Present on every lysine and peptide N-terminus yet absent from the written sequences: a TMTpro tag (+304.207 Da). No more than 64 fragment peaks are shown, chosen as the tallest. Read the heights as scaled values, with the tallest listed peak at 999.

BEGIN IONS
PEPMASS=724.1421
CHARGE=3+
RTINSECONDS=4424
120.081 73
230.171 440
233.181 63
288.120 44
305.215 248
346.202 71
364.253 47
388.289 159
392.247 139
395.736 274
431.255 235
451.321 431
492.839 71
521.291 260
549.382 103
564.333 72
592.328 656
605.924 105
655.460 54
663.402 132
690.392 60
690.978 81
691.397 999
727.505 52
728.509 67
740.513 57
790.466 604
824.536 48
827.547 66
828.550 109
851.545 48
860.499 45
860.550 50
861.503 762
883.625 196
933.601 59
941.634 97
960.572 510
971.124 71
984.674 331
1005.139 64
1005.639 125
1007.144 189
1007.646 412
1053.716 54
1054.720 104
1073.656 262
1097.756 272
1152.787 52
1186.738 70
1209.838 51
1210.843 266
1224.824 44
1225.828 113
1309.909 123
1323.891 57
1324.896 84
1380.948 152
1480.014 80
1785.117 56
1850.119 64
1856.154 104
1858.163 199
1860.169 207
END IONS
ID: SEAVVAVLLTKK
How sure: 0.99
Modifications: only the fixed ones; Molecular formula: C81[13C]21H179N17[15N]6O26; Precursor mass error: +5.8 ppm; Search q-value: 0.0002; Organism: Mus musculus; Observed mass: 2169.404 Da
Peaks accounted for: 305.215: whole tag | 364.253: a1 | 392.247: b1 | 451.321: y1 | 492.839: y3++ | 521.291: b2 | 549.382: y4++ | 564.333: a3 | 592.328: b3 | 605.924: y5++ | 655.460: y6++ | 663.402: a4 | 690.978: y7++ | 691.397: b4 | 740.513: y8++ | 790.466: b5 | 851.545: b11-H2O++ | 860.550: b11++ | 861.503: b6 | 883.625: y2 | 960.572: b7 | 984.674: y3 | 1073.656: b8 | 1097.756: y4 | 1186.738: b9 | 1210.843: y5 | 1309.909: y6 | 1380.948: y7 | 1480.014: y8

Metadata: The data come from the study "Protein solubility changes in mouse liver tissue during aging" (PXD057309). The origin of the sample is Mus musculus. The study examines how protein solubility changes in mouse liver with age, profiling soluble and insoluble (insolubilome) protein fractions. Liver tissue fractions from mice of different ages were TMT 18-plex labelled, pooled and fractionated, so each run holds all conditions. Sample conditions: run type: fraction series; material: liver; fraction: 22. Digestion of the proteins employed trypsin. Which instrument and fragmentation? Orbitrap Exploris 480 and HCD.